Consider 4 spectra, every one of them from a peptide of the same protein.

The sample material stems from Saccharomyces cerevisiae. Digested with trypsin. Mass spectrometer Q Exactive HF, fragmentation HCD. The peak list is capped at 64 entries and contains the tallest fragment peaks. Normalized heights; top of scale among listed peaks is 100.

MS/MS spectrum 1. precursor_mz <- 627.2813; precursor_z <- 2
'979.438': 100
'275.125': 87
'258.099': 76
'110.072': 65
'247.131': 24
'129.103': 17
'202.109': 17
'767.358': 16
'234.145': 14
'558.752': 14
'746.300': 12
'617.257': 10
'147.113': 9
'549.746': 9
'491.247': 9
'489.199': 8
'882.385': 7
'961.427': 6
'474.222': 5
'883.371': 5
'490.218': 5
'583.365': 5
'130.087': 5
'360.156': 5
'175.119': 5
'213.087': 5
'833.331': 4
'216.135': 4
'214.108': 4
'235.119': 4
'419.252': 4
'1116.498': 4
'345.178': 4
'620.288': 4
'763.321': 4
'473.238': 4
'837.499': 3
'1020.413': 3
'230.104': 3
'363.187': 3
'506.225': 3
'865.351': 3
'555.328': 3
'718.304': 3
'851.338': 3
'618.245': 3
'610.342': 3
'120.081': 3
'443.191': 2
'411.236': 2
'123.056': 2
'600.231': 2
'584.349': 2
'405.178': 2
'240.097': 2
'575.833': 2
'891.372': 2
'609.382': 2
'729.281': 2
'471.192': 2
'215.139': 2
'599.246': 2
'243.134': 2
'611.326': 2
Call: HHPDFEQESK
How sure: very high, 99%
Labelled peaks:
110.072 immonium H
120.081 immonium F
129.103 y1-H2O
130.087 y1-NH3
147.113 y1
213.087 int PD
216.135 y2-H2O
234.145 y2
235.119 int HP
247.131 a2
275.125 b2
345.178 y3-H2O
360.156 int PDF
363.187 y3
405.178 int FEQ
473.238 y4-H2O
474.222 y4-NH3
489.199 int PDFE
490.218 y8²⁺
491.247 y4
549.746 y9-H2O²⁺
558.752 y9²⁺
617.257 int PDFEQ
620.288 y5
746.300 int PDFEQE
763.321 b6
767.358 y6
865.351 y7-NH3
882.385 y7
891.372 b7
961.427 y8-H2O
979.438 y8
1020.413 b8
1116.498 y9

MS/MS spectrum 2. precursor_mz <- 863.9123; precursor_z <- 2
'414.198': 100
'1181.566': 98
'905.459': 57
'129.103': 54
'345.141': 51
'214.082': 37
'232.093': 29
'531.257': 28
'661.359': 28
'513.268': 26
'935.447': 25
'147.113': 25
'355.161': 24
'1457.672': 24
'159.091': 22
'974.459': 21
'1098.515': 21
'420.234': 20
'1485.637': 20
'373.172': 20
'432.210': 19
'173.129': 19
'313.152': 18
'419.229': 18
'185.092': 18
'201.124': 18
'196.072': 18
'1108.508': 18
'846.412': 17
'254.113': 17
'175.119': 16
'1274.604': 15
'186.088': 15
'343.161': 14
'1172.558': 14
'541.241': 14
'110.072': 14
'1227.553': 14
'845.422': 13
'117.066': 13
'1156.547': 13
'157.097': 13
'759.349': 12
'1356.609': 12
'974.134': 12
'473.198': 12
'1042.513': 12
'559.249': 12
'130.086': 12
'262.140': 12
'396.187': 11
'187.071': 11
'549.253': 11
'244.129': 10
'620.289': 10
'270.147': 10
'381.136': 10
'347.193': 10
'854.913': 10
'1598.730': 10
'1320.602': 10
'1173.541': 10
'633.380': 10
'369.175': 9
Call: KLEEEYAPFASDAEK
How sure: very high, 99%
Labelled peaks:
129.103 y1-H2O
130.086 y1-NH3
147.113 y1
347.193 y3
432.210 b7²⁺
541.241 y10-NH3²⁺
549.253 y5
620.289 y6
854.913 p-H2O²⁺
935.447 y9
1098.515 y10
1227.553 y11
1356.609 y12
1485.637 y13
1598.730 y14

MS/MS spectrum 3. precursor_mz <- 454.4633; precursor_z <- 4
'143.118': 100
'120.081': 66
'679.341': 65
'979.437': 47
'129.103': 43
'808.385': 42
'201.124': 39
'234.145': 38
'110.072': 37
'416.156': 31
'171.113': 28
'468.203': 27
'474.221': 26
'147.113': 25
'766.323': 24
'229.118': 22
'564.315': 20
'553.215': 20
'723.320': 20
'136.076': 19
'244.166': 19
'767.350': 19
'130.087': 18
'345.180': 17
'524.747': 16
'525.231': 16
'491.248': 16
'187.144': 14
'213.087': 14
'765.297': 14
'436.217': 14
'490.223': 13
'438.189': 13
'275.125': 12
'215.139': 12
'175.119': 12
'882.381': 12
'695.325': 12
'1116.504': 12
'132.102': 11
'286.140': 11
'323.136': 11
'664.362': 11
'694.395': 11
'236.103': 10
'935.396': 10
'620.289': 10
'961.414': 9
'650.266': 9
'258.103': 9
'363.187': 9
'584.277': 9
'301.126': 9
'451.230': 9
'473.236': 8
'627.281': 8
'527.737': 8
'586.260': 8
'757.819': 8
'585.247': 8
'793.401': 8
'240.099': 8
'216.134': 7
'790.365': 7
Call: IGLDYHHPDFEQESK
How sure: very high, 99%
Labelled peaks:
110.072 immonium H
120.081 immonium F
129.103 y1-H2O
130.087 y1-NH3
136.076 immonium Y
143.118 a2
147.113 y1
171.113 b2
201.124 int LD-CO
213.087 int PD
216.134 y2-H2O
229.118 int LD
234.145 y2
275.125 int HH
286.140 int GLD
345.180 y3-H2O
363.187 y3
416.156 int DYH
438.189 int YHH
473.236 y4-H2O
474.221 y4-NH3
490.223 y8²⁺
491.248 y4
524.747 b9²⁺
553.215 int DYHH
620.289 y5
627.281 y10²⁺
757.819 y12-NH3²⁺
766.323 y12²⁺
767.350 y6
882.381 y7
979.437 y8
1116.504 y9

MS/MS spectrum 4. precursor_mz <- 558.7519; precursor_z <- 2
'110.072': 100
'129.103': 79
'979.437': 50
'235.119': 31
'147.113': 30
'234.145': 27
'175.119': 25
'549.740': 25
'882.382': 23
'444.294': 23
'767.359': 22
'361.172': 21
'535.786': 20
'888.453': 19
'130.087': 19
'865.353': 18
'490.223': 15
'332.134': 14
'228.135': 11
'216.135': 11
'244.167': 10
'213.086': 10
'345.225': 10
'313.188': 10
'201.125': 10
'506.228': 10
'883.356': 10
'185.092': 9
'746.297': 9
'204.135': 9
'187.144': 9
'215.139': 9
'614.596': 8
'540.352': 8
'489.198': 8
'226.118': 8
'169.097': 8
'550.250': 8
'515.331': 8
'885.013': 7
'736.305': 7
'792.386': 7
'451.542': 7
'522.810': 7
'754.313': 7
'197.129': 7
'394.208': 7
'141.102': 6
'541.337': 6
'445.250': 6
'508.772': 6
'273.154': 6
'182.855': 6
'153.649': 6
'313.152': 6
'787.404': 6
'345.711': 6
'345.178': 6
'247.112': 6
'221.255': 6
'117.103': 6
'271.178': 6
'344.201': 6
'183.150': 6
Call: HPDFEQESK
How sure: very high, 99%
Labelled peaks:
110.072 immonium H
129.103 y1-H2O
130.087 y1-NH3
147.113 y1
185.092 int PD-CO
213.086 int PD
216.135 y2-H2O
234.145 y2
235.119 b2
332.134 b3-H2O
345.178 y3-H2O
489.198 int PDFE
490.223 y8²⁺
736.305 b6-H2O
746.297 int PDFEQE
754.313 b6
767.359 y6
865.353 b7-H2O
882.382 y7
883.356 b7
979.437 y8

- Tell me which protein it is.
  Heat shock protein homolog SSE1 (SSE1, P32589).

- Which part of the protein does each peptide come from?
  IGLDYHHPDFEQESK (72-86), HHPDFEQESK (77-86), HPDFEQESK (78-86), KLEEEYAPFASDAEK (584-598).

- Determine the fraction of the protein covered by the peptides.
  30 of 693 amino acid residues (4%).